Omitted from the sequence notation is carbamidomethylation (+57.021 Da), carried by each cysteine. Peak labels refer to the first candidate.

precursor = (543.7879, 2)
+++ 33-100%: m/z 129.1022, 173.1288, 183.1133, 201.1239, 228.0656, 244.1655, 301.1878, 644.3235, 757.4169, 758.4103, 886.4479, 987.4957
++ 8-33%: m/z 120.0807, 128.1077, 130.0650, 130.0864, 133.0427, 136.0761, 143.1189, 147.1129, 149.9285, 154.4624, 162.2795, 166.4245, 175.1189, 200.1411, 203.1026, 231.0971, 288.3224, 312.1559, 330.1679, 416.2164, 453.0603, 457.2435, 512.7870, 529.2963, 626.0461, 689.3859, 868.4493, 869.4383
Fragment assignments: y1-H2O+ = 129.1022, y1-NH3+ = 130.0864, y1+ = 147.1129, a2+ = 173.1288, b2-H2O+ = 183.1133, b2+ = 201.1239, int. TQ(+0.98)-CO = 203.1026, int. TQ(+0.98) = 231.0971, y2+ = 244.1655, y3+ = 301.1878, b3-H2O+ = 312.1559, b3+ = 330.1679, y4+ = 416.2164, y5+ = 529.2963, y6+ = 644.3235, y7+ = 757.4169, y8-H2O+ = 868.4493, y8-NH3+ = 869.4383, y8+ = 886.4479, y9+ = 987.4957
Best hit: VTQ(+0.98)LDLDGPK (99%)
Chemical formula: C47H79N11O18; Monoisotopic mass: 1085.5605 Da; Precursor mass error: +0.7 ppm; Cleavages seen: 9 of 9; From protein: 28 kDa heat- and acid-stable phosphoprotein (PDAP1, Q13442); Protein's organism: Homo sapiens; Residues whose order the peaks leave open: none

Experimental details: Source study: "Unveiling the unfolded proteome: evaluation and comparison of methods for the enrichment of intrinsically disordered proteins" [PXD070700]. Sampled organism(s): Homo sapiens. The sample: strain: MDA-MB-231; material: cells; health: breast adenocarcinoma; medium: DMEM with 10% fetal bovine serum; extract: perchloric acid extraction (5%). Digestion protease: trypsin. Mass spectrometer Orbitrap Exploris 240, fragmentation HCD.